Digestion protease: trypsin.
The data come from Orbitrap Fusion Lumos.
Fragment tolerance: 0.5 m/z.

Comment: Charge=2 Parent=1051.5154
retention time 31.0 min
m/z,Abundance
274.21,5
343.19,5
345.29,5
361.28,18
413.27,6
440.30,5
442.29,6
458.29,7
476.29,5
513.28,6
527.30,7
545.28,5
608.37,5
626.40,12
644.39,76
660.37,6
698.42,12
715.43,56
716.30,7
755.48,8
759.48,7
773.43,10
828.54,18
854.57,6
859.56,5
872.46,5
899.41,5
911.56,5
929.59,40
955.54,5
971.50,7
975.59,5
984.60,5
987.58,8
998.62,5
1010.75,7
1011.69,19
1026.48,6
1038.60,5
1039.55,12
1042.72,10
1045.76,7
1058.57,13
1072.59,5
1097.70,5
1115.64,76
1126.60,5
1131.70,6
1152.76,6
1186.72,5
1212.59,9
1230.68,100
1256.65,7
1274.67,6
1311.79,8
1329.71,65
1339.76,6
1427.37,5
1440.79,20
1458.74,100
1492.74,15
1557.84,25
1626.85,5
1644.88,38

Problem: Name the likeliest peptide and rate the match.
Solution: {"LASGESVEVDGETIAPADVSR": 0.99}

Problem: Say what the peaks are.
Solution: 343.19 (y3-H2O), 361.28 (y3), 440.30 (b5-H2O), 476.29 (y4), 527.30 (b6-H2O), 545.28 (b6), 626.40 (b7-H2O or y6-H2O), 644.39 (y6 or b7), 698.42 (y7-NH3), 715.43 (y7), 716.30 (y7 iso1), 755.48 (b8-H2O), 773.43 (b8), 828.54 (y8), 854.57 (b9-H2O), 872.46 (b9), 911.56 (y9-H2O), 929.59 (y9), 987.58 (b10), 1026.48 (b11-H2O), 1042.72 (prec-H2O^2), 1058.57 (y10), 1097.70 (y11-H2O), 1115.64 (y11), 1212.59 (y12-H2O), 1230.68 (y12), 1256.65 (b13-H2O), 1274.67 (b13), 1311.79 (y13-H2O), 1329.71 (y13), 1440.79 (b15-H2O or y14-H2O), 1458.74 (y14), 1557.84 (y15), 1644.88 (y16)

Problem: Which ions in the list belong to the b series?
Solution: b6, b8, b9, b10 and b13.

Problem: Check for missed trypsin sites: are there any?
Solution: No site was missed.